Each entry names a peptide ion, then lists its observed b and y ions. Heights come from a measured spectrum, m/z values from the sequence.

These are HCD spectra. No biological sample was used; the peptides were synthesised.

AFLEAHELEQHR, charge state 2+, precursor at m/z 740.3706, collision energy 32
<175.12, 33> (y1)
<219.11, 74> (b2)
<312.18, 17> (y2)
<332.20, 33> (b3)
<440.24, 30> (y3)
<461.24, 18> (b4)
<474.74, 58> (y7++)
<510.25, 38> (y8++)
<532.28, 7> (b5)
<569.28, 29> (y4)
<574.78, 23> (y9++)
<631.32, 53> (y10++)
<669.34, 17> (b6)
<682.36, 62> (y5)
<704.85, 19> (y11++)
<798.38, 20> (b7)
<811.41, 86> (y6)
<911.46, 11> (b8)
<948.46, 100> (y7)
<1019.50, 68> (y8)
<1040.50, 8> (b9)
<1148.54, 48> (y9)
<1168.56, 6> (b10)
<1261.63, 21> (y10)
<1305.62, 4> (b11)

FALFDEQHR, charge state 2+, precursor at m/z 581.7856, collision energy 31
<175.12, 16> (y1)
<219.11, 91> (b2)
<285.14, 1> (y4++)
<312.18, 11> (y2)
<332.20, 20> (b3)
<342.66, 5> (y5++)
<416.19, 31> (y6++)
<440.24, 14> (y3)
<472.73, 43> (y7++)
<479.27, 1> (b4)
<508.25, 18> (y8++)
<569.28, 35> (y4)
<594.29, 1> (b5)
<684.31, 71> (y5)
<723.33, 1> (b6)
<831.37, 100> (y6)
<851.39, 1> (b7)
<944.46, 49> (y7)
<988.45, 1> (b8)
<1015.50, 12> (y8)

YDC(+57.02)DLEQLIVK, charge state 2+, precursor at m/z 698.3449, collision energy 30
<147.11, 50> (y1)
<246.18, 75> (y2)
<279.10, 68> (b2)
<359.27, 33> (y3)
<439.13, 25> (b3)
<472.35, 36> (y4)
<554.16, 30> (b4)
<559.30, 34> (y9++)
<600.41, 46> (y5)
<616.81, 2> (y10++)
<667.24, 8> (b5)
<729.45, 100> (y6)
<796.28, 8> (b6)
<842.53, 80> (y7)
<924.34, 10> (b7)
<957.56, 95> (y8)
<1037.42, 13> (b8)
<1117.59, 86> (y9)
<1150.51, 2> (b9)
<1232.62, 72> (y10)

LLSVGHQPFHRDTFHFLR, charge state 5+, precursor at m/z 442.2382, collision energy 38
<175.12, 56> (y1)
<227.18, 7> (b2)
<286.67, 13> (y4++)
<288.20, 17> (y2)
<364.53, 2> (y8+++)
<435.27, 45> (y3)
<491.59, 5> (y11+++)
<546.29, 7> (y8++)
<572.33, 15> (y4)
<579.96, 4> (y13+++)
<598.97, 4> (y14+++)
<614.82, 15> (y9++)
<688.35, 19> (y10++)
<719.40, 6> (y5)
<736.88, 100> (y11++)
<800.91, 25> (y12++)
<820.45, 15> (y6)
<869.44, 4> (y13++)
<897.95, 12> (y14++)
<935.47, 11> (y7)

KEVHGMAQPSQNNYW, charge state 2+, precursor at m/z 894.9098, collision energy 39
<205.10, 40> (y1)
<258.14, 13> (b2)
<357.21, 18> (b3)
<368.16, 29> (y2)
<377.19, 7> (b7++)
<441.22, 18> (b8++)
<489.74, 5> (b9++)
<494.27, 60> (b4)
<551.29, 20> (b5)
<597.29, 4> (b11++)
<682.33, 37> (b6)
<753.37, 56> (b7)
<881.43, 100> (b8)
<908.39, 4> (y7)
<1065.51, 7> (b10)
<1193.57, 3> (b11)

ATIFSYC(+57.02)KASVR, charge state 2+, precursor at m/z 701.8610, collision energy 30
<173.09, 18> (b2)
<175.12, 20> (y1)
<274.19, 8> (y2)
<286.18, 16> (b3)
<361.22, 12> (y3)
<432.26, 22> (y4)
<433.24, 9> (b4)
<442.23, 8> (y7++)
<485.74, 24> (y8++)
<486.24, 13> (b8++)
<520.28, 3> (b5)
<559.28, 70> (y9++)
<560.35, 14> (y5)
<615.82, 59> (y10++)
<666.34, 21> (y11++)
<720.38, 36> (y6)
<883.45, 44> (y7)
<970.48, 100> (y8)
<971.47, 55> (b8)
<1042.50, 2> (b9)
<1117.55, 91> (y9)
<1230.63, 16> (y10)

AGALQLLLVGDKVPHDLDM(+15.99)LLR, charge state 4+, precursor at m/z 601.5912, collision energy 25
<129.07, 27> (b2)
<175.12, 2> (y1)
<200.10, 37> (b3)
<313.19, 18> (b4)
<401.29, 1> (y3)
<441.25, 6> (b5)
<446.23, 1> (y7++)
<451.58, 1> (y11+++)
<489.93, 1> (y12+++)
<504.97, 1> (b15+++)
<508.93, 4> (y13+++)
<514.76, 1> (y8++)
<541.96, 9> (y14+++)
<543.31, 1> (b16+++)
<548.32, 3> (y4)
<554.33, 8> (b6)
<563.29, 15> (y9++)
<579.65, 12> (y15+++)
<581.01, 1> (b17+++)
<612.82, 3> (y10++)
<617.34, 21> (y16+++)
<619.35, 1> (b18+++)
<655.04, 58> (y17+++)
<663.35, 3> (y5)
<667.41, 6> (b7)
<676.87, 7> (y11++)
<697.73, 100> (y18+++)
<734.38, 5> (y12++)
<735.42, 73> (y19+++)
<756.95, 1> (b15++)
<759.10, 48> (y20+++)
<762.90, 40> (y13++)
<776.43, 4> (y6)
<778.11, 71> (y21+++)
<780.50, 5> (b8)
<812.43, 30> (y14++)
<868.97, 21> (y15++)
<879.57, 1> (b9)
<891.46, 4> (y7)
<925.51, 13> (y16++)
<982.06, 8> (y17++)
<1028.52, 1> (y8)
<1046.09, 1> (y18++)
<1125.57, 6> (y9)
<1224.64, 1> (y10)

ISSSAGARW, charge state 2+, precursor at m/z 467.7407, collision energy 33
<201.12, 21> (b2)
<205.10, 3> (y1)
<280.65, 1> (y5++)
<288.16, 1> (b3)
<324.17, 1> (y6++)
<361.20, 1> (y2)
<367.68, 1> (y7++)
<432.24, 3> (y3)
<489.26, 30> (y4)
<560.29, 30> (y5)
<647.33, 27> (y6)
<730.38, 1> (b8)
<734.36, 88> (y7)
<821.39, 100> (y8)

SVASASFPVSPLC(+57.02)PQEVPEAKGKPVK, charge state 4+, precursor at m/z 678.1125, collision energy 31
<147.11, 14> (y1)
<187.11, 59> (b2)
<258.14, 14> (b3)
<343.23, 24> (y3)
<345.18, 6> (b4)
<364.24, 7> (y7++)
<469.60, 19> (y13+++)
<471.33, 2> (y4)
<477.29, 24> (y9++)
<503.25, 8> (b6)
<522.95, 13> (y14+++)
<526.83, 9> (y10++)
<528.35, 11> (y5)
<592.99, 36> (y16+++)
<622.00, 17> (y17+++)
<650.31, 17> (b7)
<687.38, 23> (y19+++)
<703.90, 100> (y13++)
<727.48, 5> (y7)
<747.37, 11> (b8)
<783.92, 45> (y14++)
<840.46, 8> (y15++)
<846.44, 5> (b9)
<888.99, 44> (y16++)
<932.50, 52> (y17++)
<953.58, 57> (y9)
<1030.56, 32> (y19++)
<1052.65, 8> (y10)
<1181.69, 8> (y11)
<1406.80, 16> (y13)

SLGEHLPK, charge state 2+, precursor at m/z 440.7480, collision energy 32
<147.11, 11> (y1)
<201.12, 27> (b2)
<244.17, 41> (y2)
<247.66, 2> (y4++)
<258.14, 4> (b3)
<312.18, 1> (y5++)
<340.69, 15> (y6++)
<357.25, 11> (y3)
<387.19, 1> (b4)
<397.23, 22> (y7++)
<494.31, 10> (y4)
<524.25, 9> (b5)
<623.35, 4> (y5)
<637.33, 10> (b6)
<680.37, 100> (y6)
<734.38, 1> (b7)
<793.46, 3> (y7)